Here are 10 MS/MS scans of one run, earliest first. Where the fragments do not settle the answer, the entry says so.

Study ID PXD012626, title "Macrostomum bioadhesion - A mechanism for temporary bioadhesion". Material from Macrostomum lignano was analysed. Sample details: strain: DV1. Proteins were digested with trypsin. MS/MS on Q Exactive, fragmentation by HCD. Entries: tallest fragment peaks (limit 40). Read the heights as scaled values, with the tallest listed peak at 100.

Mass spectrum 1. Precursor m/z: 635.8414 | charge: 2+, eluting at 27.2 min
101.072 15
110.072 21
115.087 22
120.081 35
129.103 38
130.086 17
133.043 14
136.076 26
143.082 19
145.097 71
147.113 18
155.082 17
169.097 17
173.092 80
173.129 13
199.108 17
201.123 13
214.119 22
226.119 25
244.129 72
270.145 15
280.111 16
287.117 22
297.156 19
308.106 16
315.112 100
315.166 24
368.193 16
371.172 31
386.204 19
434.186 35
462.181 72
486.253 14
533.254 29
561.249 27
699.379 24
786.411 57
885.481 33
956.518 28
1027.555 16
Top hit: TAAAAVSGRPAADL
Probability: 99%
Formula: C53H91N17O19
Fragment assignments: y5 = 486.253, y7 +GR = 699.379, y8 +S = 786.411, y9 +V = 885.481, y10 +A = 956.518, y11 +A = 1027.555, b2 +TA = 173.092, b3 +A = 244.129, b4 +A = 315.166, b5 +A = 386.204, b2-H2O = 155.082, b3-H2O = 226.119, b4-H2O = 297.156, b5-H2O = 368.193, a2 = 145.097, int(AA-CO) = 115.087, int(AA) = 143.082, int(PA) = 169.097, int(AAA) = 214.119

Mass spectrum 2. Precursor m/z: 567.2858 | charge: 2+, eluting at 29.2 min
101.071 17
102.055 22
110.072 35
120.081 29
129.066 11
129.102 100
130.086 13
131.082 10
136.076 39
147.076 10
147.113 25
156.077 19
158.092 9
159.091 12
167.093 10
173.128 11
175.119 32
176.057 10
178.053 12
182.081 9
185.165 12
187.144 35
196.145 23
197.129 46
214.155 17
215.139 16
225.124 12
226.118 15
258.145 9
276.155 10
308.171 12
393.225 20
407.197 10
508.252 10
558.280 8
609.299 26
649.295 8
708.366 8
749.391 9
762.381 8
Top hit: QLELNQMEK as its M+1 isotope
Probability: 99%
Formula: C47H81N13O17S
Fragment assignments: y1 +K = 147.113, y2 +E = 276.155, y3 +M = 407.197, y5 +NQ = 649.295, y6 +L = 762.381, y1-H2O = 129.102, y1-NH3 = 130.086, y2-H2O = 258.145, b2-NH3 = 225.124, b6-H2O = 708.366, a1 = 101.071, a2 = 214.155, parent-NH3++ = 558.280, imm E = 102.055

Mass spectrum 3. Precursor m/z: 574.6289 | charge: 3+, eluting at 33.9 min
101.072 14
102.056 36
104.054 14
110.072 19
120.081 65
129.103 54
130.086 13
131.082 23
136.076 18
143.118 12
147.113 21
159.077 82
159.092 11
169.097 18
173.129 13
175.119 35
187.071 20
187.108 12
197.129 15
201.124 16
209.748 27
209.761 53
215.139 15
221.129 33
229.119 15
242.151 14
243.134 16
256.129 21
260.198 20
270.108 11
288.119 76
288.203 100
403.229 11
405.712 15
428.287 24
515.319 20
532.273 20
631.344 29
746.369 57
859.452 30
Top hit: TFKHAEFDMVSPALK as its M+1 isotope
Probability: 85%
Formula: C79H121N19O22S
Fragment assignments: y1 +K = 147.113, y2 +L = 260.198, y4 +PA = 428.287, y5 +S = 515.319, y1-H2O = 129.103, y1-NH3 = 130.086, a2 = 221.129, int(SPA) = 256.129, imm E = 102.056, imm M = 104.054, imm H = 110.072, imm F = 120.081

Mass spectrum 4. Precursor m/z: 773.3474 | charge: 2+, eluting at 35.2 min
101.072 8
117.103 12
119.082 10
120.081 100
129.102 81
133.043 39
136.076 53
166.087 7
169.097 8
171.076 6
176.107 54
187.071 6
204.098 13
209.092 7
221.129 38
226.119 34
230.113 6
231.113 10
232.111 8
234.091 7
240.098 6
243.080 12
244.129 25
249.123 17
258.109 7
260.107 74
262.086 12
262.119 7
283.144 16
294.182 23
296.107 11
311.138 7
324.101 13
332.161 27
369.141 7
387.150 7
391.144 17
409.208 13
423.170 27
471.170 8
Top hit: FTC[Carbamidomethyl]TQQEEIDKF
Probability: 70%
Fragment assignments: y1 +F = 166.087, y2 +K = 294.182, y3 +D = 409.208, b2 +FT = 249.123, b2-H2O = 231.113, b3-H2O = 391.144, a2 = 221.129, int(QEE-H2O) = 369.141, int(QEE) = 387.150, imm Q = 101.072, imm F = 120.081, imm C(cam) = 133.043

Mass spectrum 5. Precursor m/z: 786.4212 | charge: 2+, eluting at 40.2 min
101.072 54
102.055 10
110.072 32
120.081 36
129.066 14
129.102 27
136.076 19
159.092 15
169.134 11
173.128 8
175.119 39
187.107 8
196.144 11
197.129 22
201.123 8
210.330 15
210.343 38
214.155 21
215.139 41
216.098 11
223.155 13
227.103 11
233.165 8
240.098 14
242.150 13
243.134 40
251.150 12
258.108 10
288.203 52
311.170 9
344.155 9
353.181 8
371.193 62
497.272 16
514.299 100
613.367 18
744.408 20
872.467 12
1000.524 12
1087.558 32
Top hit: LEQISQQMVPELR as its M+1 isotope
Probability: 99%
Formula: C67H115N19O22S
Fragment assignments: y1 +R = 175.119, y2 +L = 288.203, y4 +PE = 514.299, y5 +V = 613.367, y6 +M = 744.408, y7 +Q = 872.467, y8 +Q = 1000.524, y9 +S = 1087.558, b2 +LE = 243.134, b3 +Q = 371.193, y4-NH3 = 497.272, b3-H2O = 353.181, a2 = 215.139, int(VP-CO) = 169.134, int(IS-CO) = 173.128, int(VP) = 197.129, int(IS) = 201.123, int(QI-CO) = 214.155, int(SQ) = 216.098, int(PE) = 227.103, int(EQ-H2O) = 240.098, int(QI) = 242.150, int(EQ) = 258.108, int(SQQ) = 344.155, imm Q = 101.072, imm E = 102.055

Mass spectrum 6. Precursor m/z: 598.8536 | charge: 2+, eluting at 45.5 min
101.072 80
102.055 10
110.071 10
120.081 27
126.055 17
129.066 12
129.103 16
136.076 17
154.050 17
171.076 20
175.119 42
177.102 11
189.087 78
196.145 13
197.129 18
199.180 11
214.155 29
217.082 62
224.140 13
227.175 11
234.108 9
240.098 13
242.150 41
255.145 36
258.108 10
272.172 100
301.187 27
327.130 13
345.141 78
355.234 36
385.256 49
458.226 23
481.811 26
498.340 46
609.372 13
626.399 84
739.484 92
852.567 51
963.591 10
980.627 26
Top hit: SEQLLQILPR
Probability: 99%
Formula: C53H93N15O16
Fragment assignments: y1 +R = 175.119, y2 +P = 272.172, y3 +L = 385.256, y4 +I = 498.340, y5 +Q = 626.399, y6 +L = 739.484, y7 +L = 852.567, y8 +Q = 980.627, b2 +SE = 217.082, b3 +Q = 345.141, b4 +L = 458.226, y2-NH3 = 255.145, y5-NH3 = 609.372, y8-NH3 = 963.591, b3-H2O = 327.130, a2 = 189.087, int(LL-CO) = 199.180, int(QL-CO) = 214.155, int(LL) = 227.175, int(EQ-H2O) = 240.098, int(QL) = 242.150, int(EQ) = 258.108, int(QLL) = 355.234, imm Q = 101.072, imm E = 102.055

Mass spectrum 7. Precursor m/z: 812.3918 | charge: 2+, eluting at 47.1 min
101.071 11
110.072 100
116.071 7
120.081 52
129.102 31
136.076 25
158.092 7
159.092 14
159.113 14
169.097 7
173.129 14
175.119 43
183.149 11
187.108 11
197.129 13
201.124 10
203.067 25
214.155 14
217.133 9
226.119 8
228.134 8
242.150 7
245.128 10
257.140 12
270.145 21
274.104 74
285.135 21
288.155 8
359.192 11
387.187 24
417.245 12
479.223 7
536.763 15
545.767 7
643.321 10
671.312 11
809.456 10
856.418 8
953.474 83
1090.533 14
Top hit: SDALFHPFYELER
Probability: 99%
Formula: C76H106N18O22
Fragment assignments: y1 +R = 175.119, y3 +LE = 417.245, y6 +FYE = 856.418, y7 +P = 953.474, y8 +H = 1090.533, y8++ = 545.767, b2 +SD = 203.067, b3 +A = 274.104, b4 +L = 387.187, b6 +FH = 671.312, y1-NH3 = 158.092, y8-H2O++ = 536.763, a4 = 359.192, a6 = 643.321, int(PF-CO) = 217.133, int(PF) = 245.128, int(FH-CO) = 257.140, int(FH) = 285.135, imm H = 110.072, imm F = 120.081, imm Y = 136.076

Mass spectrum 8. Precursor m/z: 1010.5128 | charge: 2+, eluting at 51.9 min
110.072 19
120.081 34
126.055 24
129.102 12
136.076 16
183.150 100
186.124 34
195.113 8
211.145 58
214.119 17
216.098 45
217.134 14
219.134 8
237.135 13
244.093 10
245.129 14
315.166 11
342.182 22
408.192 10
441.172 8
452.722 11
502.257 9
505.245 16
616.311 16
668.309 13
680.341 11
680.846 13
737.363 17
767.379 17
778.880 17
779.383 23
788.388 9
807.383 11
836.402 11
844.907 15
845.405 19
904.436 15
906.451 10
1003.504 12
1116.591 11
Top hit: IPPFYYVHVLDQNTNVT
Probability: 65%
Fragment assignments: y2 +VT = 219.134, y8 = 904.436, y9 +V = 1003.504, b2 +IP = 211.145, b9 = 1116.591, y3-H2O = 315.166, a2 = 183.150, int(PPF) = 342.182, int(PFY) = 408.192, int(PPFY) = 505.245, int(PPFYY) = 668.309, int(PPFYYV) = 767.379, int(PFYYVH) = 807.383, imm H = 110.072, imm F = 120.081, imm Y = 136.076

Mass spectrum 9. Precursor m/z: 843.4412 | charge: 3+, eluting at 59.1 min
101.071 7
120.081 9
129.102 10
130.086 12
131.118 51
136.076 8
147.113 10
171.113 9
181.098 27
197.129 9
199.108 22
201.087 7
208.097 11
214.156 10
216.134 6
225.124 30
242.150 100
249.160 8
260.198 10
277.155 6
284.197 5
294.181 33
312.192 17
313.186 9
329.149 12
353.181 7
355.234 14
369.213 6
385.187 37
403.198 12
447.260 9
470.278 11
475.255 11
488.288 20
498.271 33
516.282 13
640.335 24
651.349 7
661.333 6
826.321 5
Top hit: LQLQAEQDTLSDAEEKIENLIK
Probability: 60%
Fragment assignments: y1 +K = 147.113, y2 +I = 260.198, y11++ = 651.349, b2 +LQ = 242.150, b3 +L = 355.234, y1-H2O = 129.102, y1-NH3 = 130.086, b2-NH3 = 225.124, a2 = 214.156, int(LQA) = 313.186, imm Q = 101.071

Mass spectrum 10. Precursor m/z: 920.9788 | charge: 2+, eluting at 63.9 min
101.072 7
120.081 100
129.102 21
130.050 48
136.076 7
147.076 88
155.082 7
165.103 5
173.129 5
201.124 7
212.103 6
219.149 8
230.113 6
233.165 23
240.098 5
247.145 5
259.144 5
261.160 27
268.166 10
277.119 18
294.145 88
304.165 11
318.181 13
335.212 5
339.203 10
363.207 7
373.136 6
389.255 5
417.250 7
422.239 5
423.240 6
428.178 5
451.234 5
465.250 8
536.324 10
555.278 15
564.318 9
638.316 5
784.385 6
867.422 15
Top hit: LFVGFPGLATDTQTVFQ
Probability: 85%
Formula: C87H129N19O25
Fragment assignments: y1 +Q = 147.076, y2 +F = 294.145, b2 +LF = 261.160, b4 +VG = 417.250, b5 +F = 564.318, y1-NH3 = 130.050, y2-NH3 = 277.119, a2 = 233.165, a4 = 389.255, a5 = 536.324, int(PG) = 155.082, int(TV-CO) = 173.129, int(TV) = 201.124, int(TQ-H2O) = 212.103, int(FV-CO) = 219.149, int(TQ) = 230.113, int(FV) = 247.145, int(PGL) = 268.166, int(FVG) = 304.165, int(PGLA) = 339.203, int(FVGF) = 451.234, int(PGLATD) = 555.278, imm Q = 101.072, imm F = 120.081